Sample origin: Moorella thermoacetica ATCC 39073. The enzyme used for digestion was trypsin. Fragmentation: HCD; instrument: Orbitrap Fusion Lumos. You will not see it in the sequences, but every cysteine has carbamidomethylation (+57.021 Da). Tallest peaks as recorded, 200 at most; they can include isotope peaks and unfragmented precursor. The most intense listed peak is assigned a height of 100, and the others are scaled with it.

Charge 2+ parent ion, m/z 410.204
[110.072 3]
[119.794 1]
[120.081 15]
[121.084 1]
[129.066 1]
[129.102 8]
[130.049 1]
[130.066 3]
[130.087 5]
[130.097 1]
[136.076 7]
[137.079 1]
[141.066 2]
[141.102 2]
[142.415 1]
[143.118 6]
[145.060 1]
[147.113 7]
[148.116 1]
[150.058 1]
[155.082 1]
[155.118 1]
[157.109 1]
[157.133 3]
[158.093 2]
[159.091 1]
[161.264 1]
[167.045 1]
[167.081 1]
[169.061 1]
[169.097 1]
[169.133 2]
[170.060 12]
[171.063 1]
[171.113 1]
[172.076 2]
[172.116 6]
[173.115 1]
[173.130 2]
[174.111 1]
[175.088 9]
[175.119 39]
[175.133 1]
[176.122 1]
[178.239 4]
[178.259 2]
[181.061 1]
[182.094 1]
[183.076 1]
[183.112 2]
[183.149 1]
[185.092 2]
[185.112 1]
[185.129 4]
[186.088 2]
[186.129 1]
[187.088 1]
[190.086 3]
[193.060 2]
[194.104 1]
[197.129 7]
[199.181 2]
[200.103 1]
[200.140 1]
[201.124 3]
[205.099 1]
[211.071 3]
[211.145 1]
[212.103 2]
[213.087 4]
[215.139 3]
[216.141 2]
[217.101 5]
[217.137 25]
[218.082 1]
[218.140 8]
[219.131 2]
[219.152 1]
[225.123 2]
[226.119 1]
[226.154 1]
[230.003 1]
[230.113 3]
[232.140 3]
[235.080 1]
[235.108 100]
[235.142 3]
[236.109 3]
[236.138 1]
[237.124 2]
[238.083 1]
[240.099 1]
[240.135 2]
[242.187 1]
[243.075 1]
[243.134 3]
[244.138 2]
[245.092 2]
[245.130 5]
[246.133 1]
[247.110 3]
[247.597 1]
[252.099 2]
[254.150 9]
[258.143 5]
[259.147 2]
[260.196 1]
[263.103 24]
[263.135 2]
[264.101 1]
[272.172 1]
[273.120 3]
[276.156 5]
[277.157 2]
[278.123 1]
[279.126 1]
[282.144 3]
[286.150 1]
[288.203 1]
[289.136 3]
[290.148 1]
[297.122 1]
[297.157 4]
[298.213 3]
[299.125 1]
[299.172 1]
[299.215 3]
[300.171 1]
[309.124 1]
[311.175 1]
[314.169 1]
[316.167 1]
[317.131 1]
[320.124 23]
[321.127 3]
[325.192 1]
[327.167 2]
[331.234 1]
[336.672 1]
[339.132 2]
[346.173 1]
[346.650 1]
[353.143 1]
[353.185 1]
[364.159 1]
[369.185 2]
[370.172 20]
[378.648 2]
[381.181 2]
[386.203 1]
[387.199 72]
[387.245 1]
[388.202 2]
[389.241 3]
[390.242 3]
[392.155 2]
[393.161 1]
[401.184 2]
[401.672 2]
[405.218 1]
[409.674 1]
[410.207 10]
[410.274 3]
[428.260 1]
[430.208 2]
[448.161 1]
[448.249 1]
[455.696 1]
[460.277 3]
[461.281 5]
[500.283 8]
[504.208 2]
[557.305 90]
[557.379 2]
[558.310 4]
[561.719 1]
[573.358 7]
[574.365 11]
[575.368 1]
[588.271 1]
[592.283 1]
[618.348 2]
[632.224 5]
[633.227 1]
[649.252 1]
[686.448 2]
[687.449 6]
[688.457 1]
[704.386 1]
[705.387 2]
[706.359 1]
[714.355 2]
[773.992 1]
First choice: DFGIPDR
Match confidence: confident, 99%
Calculated monoisotopic mass: 818.3923 Da | Cleavages seen: 5 of 6 | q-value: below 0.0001 | Neutral mass: 818.393 Da
Peak annotations: 120.081 F immonium, 121.084 F immonium isotope, 143.118 GI-CO internal, 157.109 y1-H2O, 158.093 y1-NH3, 171.113 GI internal, 175.119 y1, 176.122 y1 isotope, 183.149 IP-CO internal, 185.092 PD-CO internal, 205.099 FG internal, 211.145 IP internal, 213.087 PD internal, 235.108 a2, 236.109 a2 isotope, 245.092 b2-H2O, 263.103 b2, 273.120 y2-NH3, 290.148 y2, 320.124 b3, 321.127 b3 isotope, 369.185 y3-H2O, 370.172 y3-NH3, 387.199 y3, 388.202 y3 isotope, 410.207 precursor^2+, 500.283 y4, 557.305 y5, 558.310 y5 isotope